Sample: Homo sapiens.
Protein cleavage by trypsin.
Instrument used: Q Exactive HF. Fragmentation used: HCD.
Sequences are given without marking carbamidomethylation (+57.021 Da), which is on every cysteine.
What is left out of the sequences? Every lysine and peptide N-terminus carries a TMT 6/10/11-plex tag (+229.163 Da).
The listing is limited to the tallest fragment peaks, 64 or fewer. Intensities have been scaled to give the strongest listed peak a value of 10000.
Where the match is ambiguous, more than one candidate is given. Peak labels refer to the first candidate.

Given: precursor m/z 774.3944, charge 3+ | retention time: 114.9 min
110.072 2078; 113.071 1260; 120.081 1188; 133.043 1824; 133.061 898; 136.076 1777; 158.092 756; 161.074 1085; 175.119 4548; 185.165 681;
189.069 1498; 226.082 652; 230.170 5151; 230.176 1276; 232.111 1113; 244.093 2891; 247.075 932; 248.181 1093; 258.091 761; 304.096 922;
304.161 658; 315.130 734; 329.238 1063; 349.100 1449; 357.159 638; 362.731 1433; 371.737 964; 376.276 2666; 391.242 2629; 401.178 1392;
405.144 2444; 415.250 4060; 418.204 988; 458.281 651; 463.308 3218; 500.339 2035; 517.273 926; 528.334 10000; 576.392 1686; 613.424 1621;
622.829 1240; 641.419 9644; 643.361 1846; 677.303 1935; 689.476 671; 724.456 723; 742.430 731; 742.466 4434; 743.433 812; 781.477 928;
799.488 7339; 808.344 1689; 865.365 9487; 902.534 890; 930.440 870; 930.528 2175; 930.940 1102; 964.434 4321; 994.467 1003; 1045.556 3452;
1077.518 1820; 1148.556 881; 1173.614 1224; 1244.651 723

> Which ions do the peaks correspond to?
y1 +R = 175.12; y2 +E = 304.16; y3 +N = 418.20; y4 +V = 517.27; y5 +C = 677.30; y6 +M = 808.34; y7 +G = 865.37; y8 +V = 964.43; y9 +L = 1077.52; y10 +A = 1148.56; b2 +GQ = 415.25; b3 +L = 528.33; b4 +I = 641.42; b5 +T = 742.47; b6 +G = 799.49; b7 +M = 930.53; b8 +D = 1045.56; b9 +Q = 1173.61; b10 +A = 1244.65; y1-NH3 = 158.09; y3-NH3 = 401.18; b5-H2O = 724.46; b6-H2O = 781.48; a3 = 500.34; a4 = 613.42; a7 = 902.53; int. GM-CO = 161.07; int. GM = 189.07; int. DQ = 244.09; int. MD = 247.08; int. GMD = 304.10; int. DQA = 315.13; int. GMC = 349.10; int. TGMD = 405.14; immonium C(cam) = 133.04; tag ion = 230.17

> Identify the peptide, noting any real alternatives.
{"GQLITGMDQALVGMCVNER": "confident, 99%"}

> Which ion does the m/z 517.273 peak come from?
The peak at m/z 517.273 is the ion y4, which here means the last 4 residues (VNER), charge 1+.